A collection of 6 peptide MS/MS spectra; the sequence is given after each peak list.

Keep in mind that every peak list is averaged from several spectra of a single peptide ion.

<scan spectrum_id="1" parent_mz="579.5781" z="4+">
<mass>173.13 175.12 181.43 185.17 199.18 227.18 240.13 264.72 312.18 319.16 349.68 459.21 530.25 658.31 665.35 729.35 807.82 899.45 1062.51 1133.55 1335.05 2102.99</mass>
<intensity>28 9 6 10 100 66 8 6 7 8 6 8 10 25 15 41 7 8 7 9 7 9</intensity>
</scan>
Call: ILVTGVASKLSIAYGIAQAM[Oxidation]HR
Confidence: fairly confident
Annotation: y1 = 175.12; y2 = 312.18; y3 = 459.21; y4 = 530.25; y5 = 658.31; y6 = 729.35; y8 = 899.45; y9 = 1062.51; y10 = 1133.55; b2 = 227.18; y6-CH4SO = 665.35; a2 = 199.18

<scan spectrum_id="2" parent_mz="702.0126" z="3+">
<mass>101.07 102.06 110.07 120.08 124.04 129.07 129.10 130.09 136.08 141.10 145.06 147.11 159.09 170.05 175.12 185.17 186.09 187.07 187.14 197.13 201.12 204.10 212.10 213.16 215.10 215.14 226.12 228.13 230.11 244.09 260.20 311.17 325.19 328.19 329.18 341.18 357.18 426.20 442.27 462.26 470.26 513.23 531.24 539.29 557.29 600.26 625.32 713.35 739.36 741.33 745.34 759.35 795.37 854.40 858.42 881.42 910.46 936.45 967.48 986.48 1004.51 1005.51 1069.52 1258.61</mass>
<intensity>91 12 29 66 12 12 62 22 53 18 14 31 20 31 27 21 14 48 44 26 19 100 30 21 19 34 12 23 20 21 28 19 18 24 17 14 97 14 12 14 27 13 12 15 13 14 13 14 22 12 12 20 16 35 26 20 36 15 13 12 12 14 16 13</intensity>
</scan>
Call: ITQPDKYSGFLN[Deamidated]NYSDLK
Confidence: fairly confident
Other possibilities: ITQPDKYSGFLNN[Deamidated]YSDLK (doubtful)
These differ only in where the modification sits.
Annotation (first sequence): y1 = 147.11; y2 = 260.20; y4 = 462.26; y5 = 625.32; y6 = 739.36; y7 = 854.40; y8 = 967.48; y11 = 1258.61; y15++ = 881.42; b2 = 215.14; y1-H2O = 129.10; y1-NH3 = 130.09; y16-H2O++ = 936.45; b2-H2O = 197.13; b3-H2O = 325.19; a2 = 187.14; PDK internal = 341.18; immonium Q = 101.07; immonium F = 120.08; immonium Y = 136.08

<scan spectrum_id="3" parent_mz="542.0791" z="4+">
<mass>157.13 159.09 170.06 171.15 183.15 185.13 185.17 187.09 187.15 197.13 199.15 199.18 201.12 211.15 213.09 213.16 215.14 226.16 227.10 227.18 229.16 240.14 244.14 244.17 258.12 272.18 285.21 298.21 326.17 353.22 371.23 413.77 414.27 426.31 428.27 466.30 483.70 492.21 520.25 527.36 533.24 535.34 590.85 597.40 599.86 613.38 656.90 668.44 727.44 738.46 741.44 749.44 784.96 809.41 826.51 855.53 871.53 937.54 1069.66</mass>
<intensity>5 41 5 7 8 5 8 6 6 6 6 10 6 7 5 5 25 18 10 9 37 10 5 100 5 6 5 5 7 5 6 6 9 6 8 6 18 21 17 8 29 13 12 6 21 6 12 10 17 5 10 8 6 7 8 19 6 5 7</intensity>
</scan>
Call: IEKLLAWLETLKAELGIPK
Confidence: confident
Annotation: y2 = 244.17; y4 = 414.27; y5 = 527.36; y7 = 727.44; y8 = 855.53; y8++ = 428.27; y10++ = 535.34; y11++ = 599.86; y13++ = 749.44; y14++ = 784.96; b3 = 371.23; b5 = 597.40; b6 = 668.44; y2-H2O = 226.16; b3-H2O = 353.22; b4-H2O = 466.30; a2 = 215.14; LA-CO internal = 157.13; IP-CO internal = 183.15; LA internal = 185.13; LL-CO internal = 199.18; IP internal = 211.15; LL internal = 227.18; AW internal = 258.12; LLA internal = 298.21; KLLA internal = 426.31; immonium W = 159.09

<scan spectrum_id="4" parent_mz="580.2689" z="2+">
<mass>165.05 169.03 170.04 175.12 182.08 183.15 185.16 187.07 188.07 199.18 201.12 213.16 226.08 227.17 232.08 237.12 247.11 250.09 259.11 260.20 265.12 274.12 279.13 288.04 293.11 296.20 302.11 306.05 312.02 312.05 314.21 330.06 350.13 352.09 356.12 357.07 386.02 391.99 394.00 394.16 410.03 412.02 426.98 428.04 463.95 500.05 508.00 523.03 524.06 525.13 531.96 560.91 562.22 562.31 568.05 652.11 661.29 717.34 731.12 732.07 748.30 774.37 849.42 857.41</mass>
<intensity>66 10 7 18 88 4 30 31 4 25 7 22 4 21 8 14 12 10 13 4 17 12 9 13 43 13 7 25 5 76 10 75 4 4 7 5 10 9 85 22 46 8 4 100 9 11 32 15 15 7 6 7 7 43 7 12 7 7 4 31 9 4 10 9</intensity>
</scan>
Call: IVTYEWGEY
Confidence: confident
Annotation: y1 = 182.08; b2 = 213.16; b3 = 314.21; b7 = 849.42; y2-H2O = 293.11; y3-H2O = 350.13; b3-H2O = 296.20; b6-H2O = 774.37; a2 = 185.16

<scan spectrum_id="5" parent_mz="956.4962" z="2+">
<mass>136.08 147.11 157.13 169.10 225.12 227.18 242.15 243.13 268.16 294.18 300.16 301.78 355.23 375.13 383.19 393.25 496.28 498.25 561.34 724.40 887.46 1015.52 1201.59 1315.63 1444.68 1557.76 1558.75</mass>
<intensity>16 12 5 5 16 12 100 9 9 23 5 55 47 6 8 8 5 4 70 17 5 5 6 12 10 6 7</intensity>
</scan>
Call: IQLLENGEQYYPAVFK
Confidence: confident
Annotation: y1 = 147.11; y2 = 294.18; y3 = 393.25; y5 = 561.34; y6 = 724.40; y7 = 887.46; y8 = 1015.52; y10 = 1201.59; y11 = 1315.63; y12 = 1444.68; y13 = 1557.76; b2 = 242.15; b3 = 355.23; b2-NH3 = 225.12; PA internal = 169.10; LL internal = 227.18; LE internal = 243.13; PAV internal = 268.16; immonium Y = 136.08; y13 isotope = 1558.75

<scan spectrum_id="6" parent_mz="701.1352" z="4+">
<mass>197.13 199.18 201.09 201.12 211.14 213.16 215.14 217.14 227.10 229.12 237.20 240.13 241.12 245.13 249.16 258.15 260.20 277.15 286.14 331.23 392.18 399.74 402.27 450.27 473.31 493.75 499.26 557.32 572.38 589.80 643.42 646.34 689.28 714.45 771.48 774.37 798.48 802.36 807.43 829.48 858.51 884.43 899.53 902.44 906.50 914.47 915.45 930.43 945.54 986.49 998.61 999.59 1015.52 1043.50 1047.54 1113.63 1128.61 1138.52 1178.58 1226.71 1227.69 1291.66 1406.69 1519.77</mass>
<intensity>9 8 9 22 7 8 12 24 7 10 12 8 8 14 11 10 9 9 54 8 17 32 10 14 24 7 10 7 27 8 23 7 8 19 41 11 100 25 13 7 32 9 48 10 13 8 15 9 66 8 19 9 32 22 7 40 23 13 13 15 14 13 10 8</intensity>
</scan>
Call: ISTARRLM[Oxidation]EEEGILAGISSGAAVAAALK
Confidence: fairly confident
Annotation: y2 = 260.20; y3 = 331.23; y4 = 402.27; y5 = 473.31; y6 = 572.38; y7 = 643.42; y8 = 714.45; y9 = 771.48; y10 = 858.51; b2 = 201.12; b7 = 798.48; b7++ = 399.74; b8 = 945.54; y23-NH3++ = 1128.61; GIS-H2O internal = 240.13; GIS internal = 258.15

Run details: The sample is from Escherichia coli. Fragmented using HCD.